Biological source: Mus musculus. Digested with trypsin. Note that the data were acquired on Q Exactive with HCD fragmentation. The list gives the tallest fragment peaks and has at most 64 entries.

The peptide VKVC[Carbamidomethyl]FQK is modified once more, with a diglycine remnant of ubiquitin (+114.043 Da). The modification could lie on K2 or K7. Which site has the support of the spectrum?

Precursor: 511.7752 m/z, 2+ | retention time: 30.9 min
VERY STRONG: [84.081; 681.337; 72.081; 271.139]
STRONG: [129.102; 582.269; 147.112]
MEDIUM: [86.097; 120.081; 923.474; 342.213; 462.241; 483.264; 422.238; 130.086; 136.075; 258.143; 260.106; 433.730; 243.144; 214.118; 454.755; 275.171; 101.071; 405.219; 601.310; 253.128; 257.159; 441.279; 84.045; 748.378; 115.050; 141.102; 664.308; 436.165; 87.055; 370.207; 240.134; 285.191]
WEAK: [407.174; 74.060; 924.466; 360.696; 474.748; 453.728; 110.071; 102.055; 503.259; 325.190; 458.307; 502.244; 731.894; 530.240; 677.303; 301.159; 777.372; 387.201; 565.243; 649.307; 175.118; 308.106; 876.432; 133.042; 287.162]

The fragment evidence, y1 at 147.112, y4 at 582.269 and y5 at 681.337, agrees with K2 but not with K7. The position is K2, as in VK[GG]VC[Carbamidomethyl]FQK.

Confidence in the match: 0.99
Matched peaks:
| m/z | ion |
|---|---|
| 147.11 | y1 |
| 275.17 | y2 |
| 422.24 | y3 |
| 582.27 | y4 |
| 681.34 | y5 |
| 923.47 | y6 |
| 462.24 | y6²⁺ |
| 342.21 | b2 |
| 441.28 | b3 |
| 601.31 | b4 |
| 301.16 | b4²⁺ |
| 748.38 | b5 |
| 876.43 | b6 |
| 129.10 | y1-H2O |
| 130.09 | y1-NH3 |
| 257.16 | y2-H2O |
| 258.14 | y2-NH3 |
| 565.24 | y4-NH3 |
| 664.31 | y5-NH3 |
| 453.73 | y6-NH3²⁺ |
| 325.19 | b2-NH3 |
| 503.26 | prec-NH3²⁺ |
| 260.11 | VC[Carbamidomethyl] internal |
| 308.11 | C[Carbamidomethyl]F internal |
| 407.17 | VC[Carbamidomethyl]F internal |
| 436.17 | C[Carbamidomethyl]FQ internal |
| 502.24 | K[GG]VC[Carbamidomethyl] internal |
| 649.31 | K[GG]VC[Carbamidomethyl]F internal |
| 72.08 | V immonium |
| 84.05 | Q-NH3 immonium |
| 84.08 | K-NH3 immonium |
| 101.07 | Q immonium |
| 120.08 | F immonium |
| 133.04 | C(cam) immonium |